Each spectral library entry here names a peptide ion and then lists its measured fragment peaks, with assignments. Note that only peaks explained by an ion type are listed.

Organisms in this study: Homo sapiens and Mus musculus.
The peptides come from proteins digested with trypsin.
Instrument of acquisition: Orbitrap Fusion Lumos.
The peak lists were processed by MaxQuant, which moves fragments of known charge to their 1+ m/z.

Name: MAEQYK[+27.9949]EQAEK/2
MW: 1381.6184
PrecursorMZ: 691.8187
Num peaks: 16
129.102 447 y1-H2O
136.075 526 Imm-Y
147.113 420 y1
175.090 999 a2
203.085 418 b2
258.144 206 y2-H2O
276.157 238 y2
329.147 264 internal AEQ
347.193 417 y3
475.249 319 y4
604.296 640 y5
760.375 606 y6
923.448 690 y7
1034.474 402 y8-NH3
1180.529 325 y9
1251.608 286 y10
Assignment confidence: 90%

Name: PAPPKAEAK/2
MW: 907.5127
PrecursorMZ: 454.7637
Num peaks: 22
129.102 46 y1-H2O
130.086 14 y1-NH3
141.102 175 a2
147.113 31 y1
169.097 148 b2
218.150 75 y2
226.156 18 internal PK
323.209 27 internal PPK
394.247 15 internal APPK
418.231 31 y4
426.236 18 internal PKAE
497.274 18 internal PKAEA
523.289 92 internal PPKAE
546.327 30 y5
594.326 61 internal PPKAEA
625.367 28 y6-H2O
643.379 304 y6
691.378 15 b7
722.421 62 y7-H2O
740.432 999 y7
811.469 87 y8
908.524 46 precursor
Assignment confidence: 99%

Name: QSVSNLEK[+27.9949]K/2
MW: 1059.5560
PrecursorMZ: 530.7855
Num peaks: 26
129.102 359 y1-H2O
130.086 190 y1-NH3
147.113 342 y1
198.087 260 b2-H2O
199.071 82 b2-NH3
216.098 117 b2
285.193 95 y2-H2O
297.157 178 b3-H2O
298.140 89 b3-NH3
303.204 999 y2
315.167 163 b3
385.174 94 b4-NH3
414.236 299 y3-H2O
432.246 291 y3
498.233 188 b5-H2O
545.331 300 y4
611.318 167 b6-H2O
612.302 89 b6-NH3
642.348 105 y5-NH3
659.375 285 y5
729.385 127 y6-NH3
740.359 264 b7-H2O
746.408 979 y6
845.473 358 y7
896.450 89 b8-H2O
932.495 176 y8
Assignment confidence: 90%

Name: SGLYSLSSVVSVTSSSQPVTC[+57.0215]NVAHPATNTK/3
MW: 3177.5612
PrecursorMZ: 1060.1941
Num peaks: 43
201.122 23 internal SL
258.144 126 b3
270.143 34 internal PAT
345.175 35 y3-NH3
373.208 24 internal SSVV
426.235 24 internal QPVT
463.246 32 y4
480.247 27 a5
490.232 27 b5-H2O
508.239 42 b5
534.287 25 y5
603.315 43 b6-H2O
621.324 37 b6
631.341 466 y6
657.319 50 y12(2+)
671.321 51 internal PVTC[+57.0215]NV
690.346 23 b7-H2O
750.389 33 y7-H2O
768.399 135 y7
777.379 29 b8-H2O
810.894 28 y15-NH3(2+)
839.436 132 y8
876.445 54 b9-H2O
938.507 31 y9
1050.022 37 y20(2+)
1052.543 44 y10
1212.579 99 y11
1270.618 33 y25-H2O(2+)
1313.629 204 y12
1412.700 52 y13
1492.729 58 y14-NH3
1509.750 999 y14
1620.780 58 y15-NH3
1637.814 24 y15
1724.848 89 y16
1811.877 100 y17
1898.904 39 y18
1899.910 62 y18 iso1
1999.948 97 y19
2186.053 125 y21
2285.118 174 y22
2471.221 45 y24
2558.257 144 y25
Assignment confidence: 98%